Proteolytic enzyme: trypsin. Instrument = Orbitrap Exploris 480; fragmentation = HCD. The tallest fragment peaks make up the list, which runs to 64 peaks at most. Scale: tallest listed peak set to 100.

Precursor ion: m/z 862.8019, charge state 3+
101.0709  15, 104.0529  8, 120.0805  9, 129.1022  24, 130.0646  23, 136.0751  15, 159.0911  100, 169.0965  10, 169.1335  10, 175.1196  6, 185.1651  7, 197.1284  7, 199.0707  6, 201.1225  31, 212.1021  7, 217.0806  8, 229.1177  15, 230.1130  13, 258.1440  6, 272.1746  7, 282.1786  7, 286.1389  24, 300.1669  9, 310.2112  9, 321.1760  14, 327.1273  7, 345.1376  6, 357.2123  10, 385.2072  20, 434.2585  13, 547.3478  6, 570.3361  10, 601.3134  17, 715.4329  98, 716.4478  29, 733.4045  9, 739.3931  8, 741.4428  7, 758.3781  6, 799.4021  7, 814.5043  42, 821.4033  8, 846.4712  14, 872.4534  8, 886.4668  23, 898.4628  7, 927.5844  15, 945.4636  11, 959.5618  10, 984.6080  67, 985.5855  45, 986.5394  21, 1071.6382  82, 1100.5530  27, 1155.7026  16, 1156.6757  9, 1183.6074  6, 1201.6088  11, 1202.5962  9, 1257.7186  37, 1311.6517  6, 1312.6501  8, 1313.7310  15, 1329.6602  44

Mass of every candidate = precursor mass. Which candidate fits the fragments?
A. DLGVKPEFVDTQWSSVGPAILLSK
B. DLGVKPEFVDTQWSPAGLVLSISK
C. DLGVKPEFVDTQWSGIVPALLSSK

Option C.

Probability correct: 0.99
Peak assignments: 321.1760: y3 | 434.2585: y4 | 547.3478: y5 | 715.4329: y7 | 814.5043: y8 | 927.5844: y9 | 984.6080: y10 | 1071.6382: y11 | 1257.7186: y12 | 229.1177: b2 | 286.1389: b3 | 385.2072: b4 | 739.3931: b7 | 886.4668: b8 | 1100.5530: b10 | 1201.6088: b11 | 601.3134: b11^2 | 1329.6602: b12 | 758.3781: b13^2 | 129.1022: y1-H2O | 1183.6074: b11-H2O | 1311.6517: b12-H2O | 1312.6501: b12-NH3 | 821.4033: b15-H2O^2 | 201.1225: a2 | 258.1440: a3 | 357.2123: a4 | 169.0965: internal PA | 169.1335: internal VP-CO | 197.1284: internal VP | 199.0707: internal DT-H2O | 212.1021: internal TQ-H2O | 217.0806: internal DT | 230.1130: internal TQ | 282.1786: internal PAL | 310.2112: internal IVP | 327.1273: internal DTQ-H2O | 345.1376: internal DTQ | 101.0709: Q immonium | 120.0805: F immonium | 159.0911: W immonium